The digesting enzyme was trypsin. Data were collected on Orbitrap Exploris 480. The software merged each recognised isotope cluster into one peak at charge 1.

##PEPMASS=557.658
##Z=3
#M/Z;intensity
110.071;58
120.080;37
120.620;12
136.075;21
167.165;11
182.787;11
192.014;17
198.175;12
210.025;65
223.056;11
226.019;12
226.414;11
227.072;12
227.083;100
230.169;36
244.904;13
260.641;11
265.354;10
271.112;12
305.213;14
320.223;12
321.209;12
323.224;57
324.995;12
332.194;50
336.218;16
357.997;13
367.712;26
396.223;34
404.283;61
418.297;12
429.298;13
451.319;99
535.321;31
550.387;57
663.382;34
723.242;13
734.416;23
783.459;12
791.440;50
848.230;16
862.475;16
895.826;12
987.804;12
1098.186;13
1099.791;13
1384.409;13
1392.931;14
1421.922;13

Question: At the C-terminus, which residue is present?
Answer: K (lysine).

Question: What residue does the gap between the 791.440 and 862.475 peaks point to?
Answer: The separation is 71.035, consistent with alanine (A) at residue mass 71.037.

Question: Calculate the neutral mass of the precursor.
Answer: Taking the proton mass 1.00728 off the m/z and then multiplying by 3 gives 1669.952 Da.

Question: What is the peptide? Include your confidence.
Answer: (+304.21)-VMQAGAQMVK(+304.21) - confident

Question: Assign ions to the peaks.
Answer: {"305.213": "tag ion", "404.283": "b1", "451.319": "y1", "535.321": "b2", "550.387": "y2", "663.382": "b3", "734.416": "b4", "791.440": "b5", "862.475": "b6"}

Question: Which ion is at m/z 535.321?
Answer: You are looking at b2 at m/z 535.321, which corresponds to the first 2 residues (VM), charge 1+.